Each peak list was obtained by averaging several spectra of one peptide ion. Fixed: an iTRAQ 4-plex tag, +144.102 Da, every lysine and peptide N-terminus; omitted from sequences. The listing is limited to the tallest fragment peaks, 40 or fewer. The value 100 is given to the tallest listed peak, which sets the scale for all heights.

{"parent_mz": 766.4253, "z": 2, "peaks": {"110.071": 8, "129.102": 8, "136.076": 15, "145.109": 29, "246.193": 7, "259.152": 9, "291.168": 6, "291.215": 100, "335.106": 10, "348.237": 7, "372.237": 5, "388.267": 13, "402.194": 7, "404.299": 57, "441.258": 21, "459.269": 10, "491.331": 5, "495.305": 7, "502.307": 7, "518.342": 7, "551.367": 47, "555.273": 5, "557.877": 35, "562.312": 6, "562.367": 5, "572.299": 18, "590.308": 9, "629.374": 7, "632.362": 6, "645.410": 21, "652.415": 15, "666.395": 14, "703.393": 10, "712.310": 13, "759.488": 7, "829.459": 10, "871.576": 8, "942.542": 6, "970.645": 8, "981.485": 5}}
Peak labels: 291.215 = y(1), 404.299 = y(2), 551.367 = y(3), 666.395 = y(4), 829.459 = y(5), 942.542 = y(6), 259.152 = b(1), 372.237 = b(2), 459.269 = b(3), 590.308 = b(4), 703.393 = b(5), 981.485 = b(7), 441.258 = b(3)-H2O, 572.299 = b(4)-H2O, 562.312 = a(4), 136.076 = imm Y, 145.109 = whole tag
Possible peptides:
1. NLSMLYDFIK (confidence 99%)
Mods: only the fixed ones
Formula: C66[13C]6H114N14[15N]2O18S
Share of listed intensity explained: 63%
Bond coverage: 9 of 9
Residues whose order the peaks leave open: none

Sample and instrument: Sample species: Plasmodium falciparum. The technique used to fragment the peptides was HCD.